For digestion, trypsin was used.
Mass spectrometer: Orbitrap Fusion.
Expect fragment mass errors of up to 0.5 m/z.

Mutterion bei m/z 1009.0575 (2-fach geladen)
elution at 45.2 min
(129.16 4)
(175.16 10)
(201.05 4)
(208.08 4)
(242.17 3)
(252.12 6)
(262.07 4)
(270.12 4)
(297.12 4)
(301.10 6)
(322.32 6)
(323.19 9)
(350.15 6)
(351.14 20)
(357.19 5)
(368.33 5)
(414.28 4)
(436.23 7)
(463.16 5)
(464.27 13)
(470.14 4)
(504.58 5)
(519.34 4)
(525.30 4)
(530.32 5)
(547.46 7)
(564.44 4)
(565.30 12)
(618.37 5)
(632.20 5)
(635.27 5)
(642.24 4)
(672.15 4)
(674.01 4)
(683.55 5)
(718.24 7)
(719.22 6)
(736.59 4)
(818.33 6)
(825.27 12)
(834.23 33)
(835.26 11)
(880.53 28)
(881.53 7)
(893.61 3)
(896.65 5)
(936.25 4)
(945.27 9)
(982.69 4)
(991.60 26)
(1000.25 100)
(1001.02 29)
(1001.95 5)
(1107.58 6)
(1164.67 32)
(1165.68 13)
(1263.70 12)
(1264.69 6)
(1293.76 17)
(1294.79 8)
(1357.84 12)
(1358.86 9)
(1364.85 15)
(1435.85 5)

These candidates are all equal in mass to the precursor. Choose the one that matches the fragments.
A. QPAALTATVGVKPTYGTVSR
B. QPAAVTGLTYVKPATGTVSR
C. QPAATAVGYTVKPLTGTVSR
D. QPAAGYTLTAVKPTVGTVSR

A, sequence QPAALTATVGVKPTYGTVSR. Matched b and y ion counts: 16 for A, 8 for B, 8 for C and 10 for D.

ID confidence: 99%
Peak labels:
* 175.16 = y1
* 208.08 = b2-H2O
* 262.07 = y2
* 297.12 = b3
* 350.15 = b4-H2O
* 351.14 = b4-NH3
* 368.33 = b4
* 464.27 = b5-NH3
* 519.34 = y5
* 564.44 = b6-H2O
* 565.30 = b6-NH3
* 880.53 = y8
* 881.53 = y8 M+1
* 893.61 = b10-NH3
* 896.65 = y18^2+
* 945.27 = y19^2+
* 991.60 = b11-H2O or y9-NH3
* 1000.25 = precursor-H2O^2+
* 1107.58 = y10
* 1164.67 = y11
* 1165.68 = y11 M+1
* 1263.70 = y12
* 1264.69 = y12 M+1
* 1364.85 = y13
* 1435.85 = y14